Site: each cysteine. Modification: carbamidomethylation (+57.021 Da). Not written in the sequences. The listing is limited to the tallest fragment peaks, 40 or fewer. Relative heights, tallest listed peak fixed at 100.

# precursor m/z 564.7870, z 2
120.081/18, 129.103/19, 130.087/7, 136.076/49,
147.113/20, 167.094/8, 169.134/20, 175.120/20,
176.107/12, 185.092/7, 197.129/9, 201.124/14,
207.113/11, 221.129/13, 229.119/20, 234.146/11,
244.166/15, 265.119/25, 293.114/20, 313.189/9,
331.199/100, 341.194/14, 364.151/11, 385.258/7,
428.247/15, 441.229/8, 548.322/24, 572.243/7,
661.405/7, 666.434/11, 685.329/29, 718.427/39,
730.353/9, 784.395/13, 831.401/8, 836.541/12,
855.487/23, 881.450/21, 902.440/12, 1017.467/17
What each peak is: 136.076 = imm(Y), 718.427 = y6, 548.322 = y4, 855.487 = y7, 175.120 = y1, 428.247 = y7++, 385.258 = y3, 661.405 = y5
Assignment: (ac)-ACHGIYPLR, probability 85%; alternatively something unlisted, probability 15%
Modifications: acetylation on the N-terminus | Elemental formula: C50H77N15O13S | Theoretical neutral mass: 1127.5546 Da | Bonds covered: 6 of 8 | Organism: Bombyx mori | Observed mass: 1127.559 Da | Order not shown by the fragments: A1-C2, P7-L8

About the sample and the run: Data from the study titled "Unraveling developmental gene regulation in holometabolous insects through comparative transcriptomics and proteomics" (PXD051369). The sample derives from Bombyx mori. Recorded for this sample: material: whole animal; time: pupa, day 3 post-pupation; stage: pupa. The sample was digested using trypsin. Instrument: Orbitrap Exploris 480; fragmentation: HCD.